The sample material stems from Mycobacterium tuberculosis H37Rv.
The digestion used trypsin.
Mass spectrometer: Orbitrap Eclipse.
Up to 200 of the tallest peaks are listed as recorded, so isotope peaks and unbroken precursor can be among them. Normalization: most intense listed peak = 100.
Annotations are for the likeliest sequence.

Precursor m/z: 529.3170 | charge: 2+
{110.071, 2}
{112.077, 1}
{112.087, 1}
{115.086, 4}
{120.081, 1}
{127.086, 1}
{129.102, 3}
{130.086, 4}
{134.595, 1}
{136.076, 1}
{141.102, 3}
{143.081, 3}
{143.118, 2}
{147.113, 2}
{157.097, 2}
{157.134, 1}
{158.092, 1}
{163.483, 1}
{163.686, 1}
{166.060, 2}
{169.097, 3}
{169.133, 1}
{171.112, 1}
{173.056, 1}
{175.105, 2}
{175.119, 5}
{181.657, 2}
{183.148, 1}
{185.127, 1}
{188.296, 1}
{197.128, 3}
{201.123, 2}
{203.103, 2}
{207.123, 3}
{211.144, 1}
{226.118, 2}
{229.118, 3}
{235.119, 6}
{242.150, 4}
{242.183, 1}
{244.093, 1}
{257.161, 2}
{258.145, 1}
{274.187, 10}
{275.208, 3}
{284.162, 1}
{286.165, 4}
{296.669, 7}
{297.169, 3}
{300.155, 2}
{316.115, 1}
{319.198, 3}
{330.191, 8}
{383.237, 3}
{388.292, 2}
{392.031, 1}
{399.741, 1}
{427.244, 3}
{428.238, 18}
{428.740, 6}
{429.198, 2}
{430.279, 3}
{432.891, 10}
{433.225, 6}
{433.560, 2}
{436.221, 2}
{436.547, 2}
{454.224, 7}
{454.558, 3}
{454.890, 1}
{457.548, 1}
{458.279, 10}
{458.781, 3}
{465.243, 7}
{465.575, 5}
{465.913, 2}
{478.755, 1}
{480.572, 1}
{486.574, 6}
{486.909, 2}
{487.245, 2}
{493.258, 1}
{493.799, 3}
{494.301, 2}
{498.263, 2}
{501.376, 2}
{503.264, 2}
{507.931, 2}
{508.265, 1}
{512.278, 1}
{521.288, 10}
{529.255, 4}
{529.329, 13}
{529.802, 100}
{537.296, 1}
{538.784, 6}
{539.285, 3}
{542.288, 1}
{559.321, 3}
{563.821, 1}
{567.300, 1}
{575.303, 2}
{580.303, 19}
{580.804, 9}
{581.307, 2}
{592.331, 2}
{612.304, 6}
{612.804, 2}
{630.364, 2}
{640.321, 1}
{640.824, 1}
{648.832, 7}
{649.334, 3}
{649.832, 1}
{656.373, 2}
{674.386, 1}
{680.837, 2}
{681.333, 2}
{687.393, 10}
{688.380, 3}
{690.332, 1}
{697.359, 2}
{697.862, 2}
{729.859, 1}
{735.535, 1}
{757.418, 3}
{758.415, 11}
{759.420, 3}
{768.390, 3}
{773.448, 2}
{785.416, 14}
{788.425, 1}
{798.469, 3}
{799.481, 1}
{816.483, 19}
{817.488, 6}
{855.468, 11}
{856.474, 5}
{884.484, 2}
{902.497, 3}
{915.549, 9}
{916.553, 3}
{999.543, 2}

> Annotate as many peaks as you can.
147.113 y1, 275.208 y2, 388.292 y3, 501.376 y4, 816.483 y7, 915.549 y8, 458.279 y8 2+, 493.799 y9 2+, 143.081 b2, 242.150 b3, 129.102 y1-H2O, 130.086 y1-NH3, 798.469 y7-H2O, 399.741 y7-H2O 2+, 115.086 a2, 458.781 y8 2+ 13C, 494.301 y9 2+ 13C, 817.488 y7 13C, 916.553 y8 13C

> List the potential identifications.
AAVEGEILKK
Certainty: high, 99%
Apparently also in the isolation window: REVSIAEVR/2 at m/z 529.80, with 175.119 y1, 274.187 y2, 656.373 b6, 674.386 y6, 773.448 y7, 785.416 b7, 884.484 b8, 902.497 y8